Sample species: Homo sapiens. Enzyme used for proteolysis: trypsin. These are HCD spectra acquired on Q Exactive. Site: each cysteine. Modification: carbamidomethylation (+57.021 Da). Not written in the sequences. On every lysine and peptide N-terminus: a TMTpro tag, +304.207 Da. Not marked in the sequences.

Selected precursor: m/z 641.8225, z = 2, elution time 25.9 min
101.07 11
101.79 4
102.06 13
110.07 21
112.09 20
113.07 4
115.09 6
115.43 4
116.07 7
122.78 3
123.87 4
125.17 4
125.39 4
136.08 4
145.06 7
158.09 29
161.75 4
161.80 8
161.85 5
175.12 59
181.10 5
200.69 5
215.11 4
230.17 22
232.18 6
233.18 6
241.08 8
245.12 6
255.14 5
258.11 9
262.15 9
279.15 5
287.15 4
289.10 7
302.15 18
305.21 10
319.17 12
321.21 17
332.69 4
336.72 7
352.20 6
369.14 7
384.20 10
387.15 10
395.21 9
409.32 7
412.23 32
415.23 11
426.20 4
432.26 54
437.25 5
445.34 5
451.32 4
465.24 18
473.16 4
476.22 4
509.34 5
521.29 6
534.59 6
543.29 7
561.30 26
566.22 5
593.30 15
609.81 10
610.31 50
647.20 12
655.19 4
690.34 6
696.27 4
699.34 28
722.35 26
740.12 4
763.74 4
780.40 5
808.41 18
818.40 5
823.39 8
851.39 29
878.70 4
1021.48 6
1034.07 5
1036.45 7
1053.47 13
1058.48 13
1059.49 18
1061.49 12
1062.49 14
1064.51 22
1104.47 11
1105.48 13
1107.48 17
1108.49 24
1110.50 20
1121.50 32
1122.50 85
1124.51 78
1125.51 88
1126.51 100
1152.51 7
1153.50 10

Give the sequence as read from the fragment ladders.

The uncharged mass of the precursor at m/z 641.8225 (2+) is 1281.630 Da.

y series, read from the C-terminus, beginning at water plus a proton (19.018):
y1 175.12: +156.10 = R
y2 262.15: +87.03 = S
y3 319.17: +57.02 = G
y4 432.26: +113.09 = L/I
y5 561.30: +129.04 = E
y6 690.34: +129.04 = E
y7 818.40: +128.06 = Q
Going from the last y ion to the whole peptide (MH+): 464.24 = C(+57.02) with the terminal +304.21

b series | from N-terminus | start H+ (1.007):
b1 465.24: +464.23 = C(+57.02) with the terminal +304.21
b2 593.30: +128.06 = Q
b3 722.35: +129.05 = E
b4 851.39: +129.04 = E
b6 1021.48: +170.09 = perhaps A + V, or G + L/I (order unknown)
From the last b ion up to MH+ less water: 243.15 = perhaps R + S (order unknown)

matched_peptide = CQEEIGSR; calculated_mass = 1281.631 Da. The masses do not tell L from I, so that choice is not read from the ladders.

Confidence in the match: 99%
Annotated peaks:
175.12: y1
432.26: y4
851.39: b4
158.09: y1-NH3
561.30: y5
722.35: b3
112.09: imm R-NH3
302.15: y3-NH3
465.24: b1
593.30: b2
102.06: imm E
319.17: y3
415.23: y4-NH3
101.07: imm Q
305.21: tag ion
387.15: int. QEE
262.15: y2
823.39: a4
369.14: int. QEE-H2O
543.29: y5-H2O
690.34: y6
245.12: y2-NH3
1021.48: b6
818.40: y7
437.25: a1